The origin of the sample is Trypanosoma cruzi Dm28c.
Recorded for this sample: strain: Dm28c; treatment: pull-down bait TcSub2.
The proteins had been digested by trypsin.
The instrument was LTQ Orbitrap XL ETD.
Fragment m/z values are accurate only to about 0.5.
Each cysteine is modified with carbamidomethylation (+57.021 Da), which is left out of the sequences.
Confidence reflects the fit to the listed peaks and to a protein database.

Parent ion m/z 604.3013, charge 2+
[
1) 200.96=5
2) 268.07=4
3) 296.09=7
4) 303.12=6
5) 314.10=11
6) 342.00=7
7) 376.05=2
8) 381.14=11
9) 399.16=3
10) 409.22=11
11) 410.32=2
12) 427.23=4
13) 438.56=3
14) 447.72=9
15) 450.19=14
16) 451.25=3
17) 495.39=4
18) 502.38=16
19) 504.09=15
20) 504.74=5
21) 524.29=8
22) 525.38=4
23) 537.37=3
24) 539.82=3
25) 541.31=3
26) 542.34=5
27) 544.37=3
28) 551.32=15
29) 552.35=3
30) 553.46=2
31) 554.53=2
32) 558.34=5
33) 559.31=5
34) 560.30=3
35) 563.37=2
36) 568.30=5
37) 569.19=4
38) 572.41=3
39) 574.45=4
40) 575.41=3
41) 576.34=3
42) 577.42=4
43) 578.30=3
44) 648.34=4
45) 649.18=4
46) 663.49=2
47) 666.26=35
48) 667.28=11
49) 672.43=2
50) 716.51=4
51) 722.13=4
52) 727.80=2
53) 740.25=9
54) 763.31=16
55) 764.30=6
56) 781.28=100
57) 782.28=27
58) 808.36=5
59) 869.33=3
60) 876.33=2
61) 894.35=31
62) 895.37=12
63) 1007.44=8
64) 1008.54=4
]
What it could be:
#1 EALLDDTFQR 0.99
Mods: none
Precursor mass error: -0.0 ppm
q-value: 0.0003
Source protein: RNA helicase (TCDM_04813, V5BPV3)
Location: 497-506
Residues the ladder does not order: E1-A2, Q9-R10
Explained peaks: 781.28: y6+, 666.26: y5+, 894.35: y7+, 782.28: y6+ iso1, 763.31: y6-H2O+, 504.09: y8++, 551.32: y4+, 450.19: y3+, 895.37: y7+ iso1, 314.10: b3+, 409.22: b4-H2O+, 667.28: y5+ iso1, 740.25: b7-H2O+, 447.72: y7++, 524.29: b5-H2O+, 1007.44: y8+, 296.09: b3-H2O+, 303.12: y2+, 200.96: b2+, 542.34: b5+, 427.23: b4+, 648.34: y5-H2O+, 1008.54: y8+ iso1, 552.35: y4+ iso1, 451.25: y3+ iso1, 399.16: a4+, 410.32: b4-H2O+ iso1, 876.33: y7-H2O+